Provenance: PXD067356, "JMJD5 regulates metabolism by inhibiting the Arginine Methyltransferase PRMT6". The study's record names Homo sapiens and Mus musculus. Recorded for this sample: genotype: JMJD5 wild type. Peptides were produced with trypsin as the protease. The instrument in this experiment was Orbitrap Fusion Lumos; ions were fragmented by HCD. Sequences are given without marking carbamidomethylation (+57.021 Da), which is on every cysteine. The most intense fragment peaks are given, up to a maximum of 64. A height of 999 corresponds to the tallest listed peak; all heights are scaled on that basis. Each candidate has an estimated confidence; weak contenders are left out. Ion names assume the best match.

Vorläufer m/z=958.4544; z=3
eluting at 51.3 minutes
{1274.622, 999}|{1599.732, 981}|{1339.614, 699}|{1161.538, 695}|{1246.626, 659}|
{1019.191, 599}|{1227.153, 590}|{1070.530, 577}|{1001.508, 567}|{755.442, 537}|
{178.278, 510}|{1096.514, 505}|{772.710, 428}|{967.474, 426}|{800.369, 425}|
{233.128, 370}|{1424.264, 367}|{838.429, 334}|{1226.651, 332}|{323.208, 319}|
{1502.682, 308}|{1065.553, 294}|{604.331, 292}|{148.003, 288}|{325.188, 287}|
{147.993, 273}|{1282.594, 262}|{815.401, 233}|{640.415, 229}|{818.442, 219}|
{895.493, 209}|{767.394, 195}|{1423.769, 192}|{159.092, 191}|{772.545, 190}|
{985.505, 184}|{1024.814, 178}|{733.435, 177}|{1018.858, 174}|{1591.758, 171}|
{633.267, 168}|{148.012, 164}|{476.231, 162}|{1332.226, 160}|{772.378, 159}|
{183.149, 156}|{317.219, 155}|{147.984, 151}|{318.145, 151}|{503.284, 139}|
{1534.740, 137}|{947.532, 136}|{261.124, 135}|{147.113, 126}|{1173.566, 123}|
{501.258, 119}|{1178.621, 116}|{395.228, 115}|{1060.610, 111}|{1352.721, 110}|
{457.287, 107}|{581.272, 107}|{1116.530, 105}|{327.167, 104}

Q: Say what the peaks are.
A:
y1+	147.113
y3+	317.219
y5+	503.284
y6+	604.331
y7+	767.394
y8+	838.429
y9+	967.474
y10+	1096.514
y11+	1282.594
y12+	1339.614
y13+	1502.682
y14+	1599.732
y14++	800.369
b6+	640.415
b7+	755.442
b9+	1001.508
b9++	501.258
b10+	1161.538
b10++	581.272
b11+	1274.622
b13+	1534.740
b14+	1591.758
a11+	1246.626
internal PY-CO	233.128
internal PY	261.124
internal PYG	318.145
internal PYGWE	633.267
Imm-W	159.092

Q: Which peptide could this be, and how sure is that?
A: SVRALLDMDCLPYGWEEAYTADGIK
How sure: probable
Other contenders: SVRAILDMDCLPYGWEEAYTADGIK - unlikely
These differ only by I and L, which have the same mass.

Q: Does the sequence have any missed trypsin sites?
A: 1 in total, after R3.

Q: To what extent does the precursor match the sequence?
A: Calculation gives m/z 958.4543, hence an error of +0.1 ppm.

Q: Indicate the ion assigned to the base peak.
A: It is b11+ at m/z 1274.622: the first 11 residues (SVRALLDMDCL), charge 1+.